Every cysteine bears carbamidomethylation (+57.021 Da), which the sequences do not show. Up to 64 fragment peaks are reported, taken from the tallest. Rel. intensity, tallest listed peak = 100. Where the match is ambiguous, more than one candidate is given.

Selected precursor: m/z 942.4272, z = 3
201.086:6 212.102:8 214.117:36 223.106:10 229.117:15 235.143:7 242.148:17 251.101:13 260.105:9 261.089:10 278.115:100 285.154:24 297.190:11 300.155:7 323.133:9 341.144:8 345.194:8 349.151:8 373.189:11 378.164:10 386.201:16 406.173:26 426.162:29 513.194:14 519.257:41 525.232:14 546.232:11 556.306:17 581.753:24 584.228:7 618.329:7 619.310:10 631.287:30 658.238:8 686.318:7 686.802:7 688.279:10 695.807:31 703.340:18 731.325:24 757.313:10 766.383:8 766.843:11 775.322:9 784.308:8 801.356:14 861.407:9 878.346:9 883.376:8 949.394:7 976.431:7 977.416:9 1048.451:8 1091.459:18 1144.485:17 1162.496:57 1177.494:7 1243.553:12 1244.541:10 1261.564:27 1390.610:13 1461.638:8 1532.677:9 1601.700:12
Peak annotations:
internal-EA: 201.086
b2: 214.117
internal-SY-CO: 223.106
internal-VE: 229.117
internal-IGA: 242.148
internal-SY: 251.101
y2-H2O: 260.105
y2-NH3: 261.089
y2: 278.115
b3: 285.154
internal-AVE: 300.155
y3: 349.151
internal-IGAM: 373.189
internal-DYV: 378.164
b4: 386.201
y4: 406.173
internal-YFD: 426.162
internal-SYFD: 513.194
y5: 519.257
internal-FDYV: 525.232
b6: 556.306
y6: 618.329
b7-NH3: 686.318
b7: 703.340
b9: 861.407
b10: 976.431
b11: 1091.459
b12-H2O: 1144.485
b12: 1162.496
b13-H2O: 1243.553
b13-NH3: 1244.541
b13: 1261.564
b14: 1390.610
b15: 1461.638
b16: 1532.677
b17-H2O: 1601.700
Best candidate: NVATGLM(ox)SADDAVEAASYFDYVIGAMQ
Confidence: 99%
Mods: oxidation on M7 | Formula: C122H185N29O44S2 | Calculated monoisotopic mass: 2824.2572 Da | Matched intensity: 67% | Bond coverage: 18 of 26 | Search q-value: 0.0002 | Order not fixed by the main ion series: N1-V2, G5-L6, S8-A9, S17-Y21, M26-Q27

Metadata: The sample under study is from Phormidium sp. OSCR. Sample conditions: material: cell pellet; treatment: 13C-bicarbonate (2% 13C); setting: stirred photobioreactor, 16:8 h light:dark. Cleavage enzyme: trypsin. Fragmentation by HCD; spectra measured on Q Exactive.